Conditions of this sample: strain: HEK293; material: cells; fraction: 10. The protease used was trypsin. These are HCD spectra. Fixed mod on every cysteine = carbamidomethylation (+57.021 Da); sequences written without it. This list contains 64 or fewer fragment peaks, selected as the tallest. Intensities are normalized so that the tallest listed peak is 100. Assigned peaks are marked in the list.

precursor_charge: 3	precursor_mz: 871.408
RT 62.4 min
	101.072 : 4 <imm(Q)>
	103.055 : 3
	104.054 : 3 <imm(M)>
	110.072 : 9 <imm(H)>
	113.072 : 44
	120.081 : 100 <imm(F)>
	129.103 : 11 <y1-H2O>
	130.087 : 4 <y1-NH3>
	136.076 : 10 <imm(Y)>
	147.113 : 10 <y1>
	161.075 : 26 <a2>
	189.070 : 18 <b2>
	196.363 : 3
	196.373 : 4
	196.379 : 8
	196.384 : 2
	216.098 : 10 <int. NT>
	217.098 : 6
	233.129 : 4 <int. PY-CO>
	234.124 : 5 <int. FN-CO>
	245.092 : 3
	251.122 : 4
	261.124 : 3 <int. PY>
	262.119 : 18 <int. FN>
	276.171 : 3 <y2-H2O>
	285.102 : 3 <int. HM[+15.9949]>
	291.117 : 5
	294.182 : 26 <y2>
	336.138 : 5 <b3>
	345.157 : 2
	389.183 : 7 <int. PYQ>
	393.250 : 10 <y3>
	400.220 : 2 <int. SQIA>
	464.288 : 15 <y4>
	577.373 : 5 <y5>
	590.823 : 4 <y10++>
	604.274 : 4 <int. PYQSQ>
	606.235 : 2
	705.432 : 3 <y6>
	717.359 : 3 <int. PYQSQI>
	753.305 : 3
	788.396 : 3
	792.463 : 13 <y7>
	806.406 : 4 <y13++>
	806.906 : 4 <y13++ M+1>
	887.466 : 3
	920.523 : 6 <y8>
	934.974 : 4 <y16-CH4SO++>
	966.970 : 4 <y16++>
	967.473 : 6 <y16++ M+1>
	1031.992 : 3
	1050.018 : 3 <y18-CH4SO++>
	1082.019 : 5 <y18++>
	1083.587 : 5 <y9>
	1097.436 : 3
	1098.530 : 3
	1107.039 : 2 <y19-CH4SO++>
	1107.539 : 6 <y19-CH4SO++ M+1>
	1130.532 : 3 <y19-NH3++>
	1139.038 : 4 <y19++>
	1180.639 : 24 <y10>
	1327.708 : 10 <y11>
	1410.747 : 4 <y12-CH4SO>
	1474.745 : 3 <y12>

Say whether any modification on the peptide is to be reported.
Yes; oxidation on M11.

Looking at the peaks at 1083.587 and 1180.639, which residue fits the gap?
The spacing comes out at 97.052. That corresponds to proline (P), residue mass 97.053.

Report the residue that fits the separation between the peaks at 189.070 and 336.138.
Gap of 147.068 observed, consistent with residue mass 147.068 for phenylalanine (F).

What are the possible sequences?
GMFNTESSFHM[+15.9949]FPYQSQIAVFK (confidence 99%)

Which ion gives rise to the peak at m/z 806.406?
The ion y13++ gives the peak at m/z 806.406; it corresponds to the last 13 residues (HMFPYQSQIAVFK), charge 2+.